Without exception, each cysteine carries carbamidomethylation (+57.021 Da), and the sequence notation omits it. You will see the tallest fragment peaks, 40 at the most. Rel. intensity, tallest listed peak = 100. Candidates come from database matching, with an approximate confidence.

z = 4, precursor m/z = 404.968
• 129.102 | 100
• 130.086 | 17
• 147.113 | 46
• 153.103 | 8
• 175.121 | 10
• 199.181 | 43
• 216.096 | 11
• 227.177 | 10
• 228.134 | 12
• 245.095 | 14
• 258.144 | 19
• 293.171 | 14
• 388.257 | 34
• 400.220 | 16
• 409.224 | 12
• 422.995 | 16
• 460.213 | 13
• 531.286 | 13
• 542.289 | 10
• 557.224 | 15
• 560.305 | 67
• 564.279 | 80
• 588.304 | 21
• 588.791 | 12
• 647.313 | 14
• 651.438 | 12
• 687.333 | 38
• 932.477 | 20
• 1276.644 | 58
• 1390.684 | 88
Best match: IINTDKDEKGDLQK
Confidence in the match: 99%
Molecular formula: C68H117N19O26; Monoisotopic mass: 1615.8417 Da; Cleavages seen: 8 of 13; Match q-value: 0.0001; Protein match: MKI67 FHA domain-interacting nucleolar phosphoprotein (LOC113500530, A0A7E5WAD3); Precursor neutral mass: 1615.843 Da
What each peak is: y1-H2O 129.102, y1-NH3 130.086, y1 147.113, a2 199.181, b2 227.177, int IN 228.134, y2-NH3 258.144, y3 388.257, y7-H2O 2+ 400.220, y7 2+ 409.224, y5-H2O 542.289, y5 560.305, y10 2+ 588.304, y12-NH3 2+ 687.333, y8 932.477, y11 1276.644, y12 1390.684

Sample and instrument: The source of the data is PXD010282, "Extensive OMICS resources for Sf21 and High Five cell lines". Species listed for the study: Spodoptera frugiperda and Trichoplusia ni. Recorded for this sample: strain: High Five; material: cells; extract: tryptic peptides, high pH reversed-phase prefractionated; method: MaxQuant Andromeda peak list, HCD FTMS. Proteins were digested with trypsin. The peak lists were processed by MaxQuant, which moves fragments of known charge to their 1+ m/z.